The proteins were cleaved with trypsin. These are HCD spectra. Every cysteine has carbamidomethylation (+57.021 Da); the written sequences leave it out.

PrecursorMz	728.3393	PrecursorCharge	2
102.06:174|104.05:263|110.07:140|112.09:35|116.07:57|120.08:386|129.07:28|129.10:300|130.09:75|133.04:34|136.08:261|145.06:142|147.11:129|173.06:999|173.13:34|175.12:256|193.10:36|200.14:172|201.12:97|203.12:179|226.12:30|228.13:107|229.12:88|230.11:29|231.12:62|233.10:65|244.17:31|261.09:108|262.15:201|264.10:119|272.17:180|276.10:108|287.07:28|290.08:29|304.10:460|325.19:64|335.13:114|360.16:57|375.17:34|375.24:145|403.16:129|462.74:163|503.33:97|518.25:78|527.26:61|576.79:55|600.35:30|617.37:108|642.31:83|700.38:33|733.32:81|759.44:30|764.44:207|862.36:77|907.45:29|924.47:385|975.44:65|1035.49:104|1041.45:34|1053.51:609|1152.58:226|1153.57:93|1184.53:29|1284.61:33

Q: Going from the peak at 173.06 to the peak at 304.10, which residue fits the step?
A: Gap 131.04: methionine (M), residue mass 131.04.

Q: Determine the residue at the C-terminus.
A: The residue is arginine (R).

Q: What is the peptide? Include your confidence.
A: (+43.01)-EMVECFNKISR
Confidence: firm, 99%

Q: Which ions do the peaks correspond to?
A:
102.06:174 imm. E|104.05:263 imm. M|110.07:140 ?|112.09:35 imm. R-NH3|116.07:57 ?|120.08:386 imm. F|129.07:28 ?|129.10:300 ?|130.09:75 ?|133.04:34 imm. C(cam)|136.08:261 ?|145.06:142 a1|147.11:129 ?|173.06:999 b1|173.13:34 internal IS-CO|175.12:256 y1|193.10:36 ?|200.14:172 ?|201.12:97 internal IS|203.12:179 internal MV-CO|226.12:30 ?|228.13:107 ?|229.12:88 internal VE|230.11:29 ?|231.12:62 internal MV|233.10:65 ?|244.17:31 ?|261.09:108 ?|262.15:201 y2|264.10:119 ?|272.17:180 ?|276.10:108 a2|287.07:28 ?|290.08:29 internal EC|304.10:460 b2|325.19:64 ?|335.13:114 ?|360.16:57 internal MVE|375.17:34 a3|375.24:145 y3|403.16:129 b3|462.74:163 y7^2|503.33:97 y4|518.25:78 y8-H2O^2|527.26:61 y8^2|576.79:55 y9^2|600.35:30 y5-NH3|617.37:108 y5|642.31:83 y10^2|700.38:33 ?|733.32:81 ?|759.44:30 ?|764.44:207 y6|862.36:77 ?|907.45:29 y7-NH3|924.47:385 y7|975.44:65 ?|1035.49:104 y8-H2O|1041.45:34 ?|1053.51:609 y8|1152.58:226 y9|1153.57:93 ?|1184.53:29 ?|1284.61:33 ?

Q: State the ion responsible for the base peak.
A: Peak at m/z 173.06, assigned b1: the first residue (E), charge 1+.

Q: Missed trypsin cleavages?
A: 1, after K8.

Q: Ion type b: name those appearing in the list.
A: b1, b2 and b3.